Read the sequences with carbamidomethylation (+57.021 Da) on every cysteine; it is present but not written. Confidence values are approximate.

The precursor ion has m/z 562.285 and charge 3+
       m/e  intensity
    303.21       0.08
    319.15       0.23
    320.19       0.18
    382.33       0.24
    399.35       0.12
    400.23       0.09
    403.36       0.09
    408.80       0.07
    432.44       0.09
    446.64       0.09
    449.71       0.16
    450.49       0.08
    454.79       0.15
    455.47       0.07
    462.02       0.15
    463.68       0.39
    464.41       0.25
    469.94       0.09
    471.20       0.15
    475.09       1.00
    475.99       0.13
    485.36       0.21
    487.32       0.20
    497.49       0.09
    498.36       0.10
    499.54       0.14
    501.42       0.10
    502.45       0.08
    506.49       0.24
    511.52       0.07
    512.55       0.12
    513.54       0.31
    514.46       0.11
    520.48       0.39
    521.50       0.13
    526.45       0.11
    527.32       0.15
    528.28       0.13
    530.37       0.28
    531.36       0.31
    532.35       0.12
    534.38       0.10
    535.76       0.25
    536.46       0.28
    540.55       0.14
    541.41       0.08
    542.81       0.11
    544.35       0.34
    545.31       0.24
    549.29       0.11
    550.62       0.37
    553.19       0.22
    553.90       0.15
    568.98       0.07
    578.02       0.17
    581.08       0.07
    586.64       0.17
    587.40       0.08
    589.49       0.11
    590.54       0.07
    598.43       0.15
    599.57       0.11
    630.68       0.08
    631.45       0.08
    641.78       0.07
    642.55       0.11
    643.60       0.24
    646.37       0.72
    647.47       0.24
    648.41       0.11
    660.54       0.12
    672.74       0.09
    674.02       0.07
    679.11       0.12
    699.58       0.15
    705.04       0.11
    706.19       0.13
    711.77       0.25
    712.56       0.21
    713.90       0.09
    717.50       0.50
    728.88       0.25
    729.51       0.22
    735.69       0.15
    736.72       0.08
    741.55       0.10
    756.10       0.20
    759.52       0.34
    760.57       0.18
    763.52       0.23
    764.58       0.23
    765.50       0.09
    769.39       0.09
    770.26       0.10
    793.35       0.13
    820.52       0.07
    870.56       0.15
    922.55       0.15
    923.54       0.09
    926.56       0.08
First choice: FDHIIHYIDQLDR 99%
Modified residues: none
Monoisotopic mass: 1683.8369 Da
Bonds covered: 9 of 12
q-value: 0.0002
Organism: Staphylococcus aureus
Observed mass: 1683.833 Da
Labelled peaks:
* 403.36 = y3
* 531.36 = y4
* 646.37 = y5
* 759.52 = y6
* 922.55 = y7
* 462.02 = y7^2+
* 530.37 = y8^2+
* 643.60 = y10^2+
* 475.09 = y11^3+
* 763.52 = b6
* 926.56 = b7
* 463.68 = b7^2+
* 520.48 = b8^2+
* 641.78 = b10^2+
* 756.10 = b12^2+
* 511.52 = b8-H2O^2+
* 568.98 = b9-H2O^2+
* 382.33 = b6^2+ or b3-H2O
* 513.54 = y12^3+ or b4
* 578.02 = b9^2+ or y9-H2O^2+
* 532.35 = y4 13C
* 647.47 = y5 13C
* 760.57 = y6 13C
* 923.54 = y7 13C

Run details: Organism of origin: Staphylococcus aureus subsp. aureus str. Newman. Experimental condition: strain: Newman; material: cells; medium: chemically defined medium without methionine; treatment: methionine addition after methionine deprivation; dose: 10 mM methionine; time: 60 min after methionine addition; method: Orbitrap Elite, label-free. The protease used was trypsin. Fragmentation method: CID. Fragment m/z values are accurate only to about 0.5.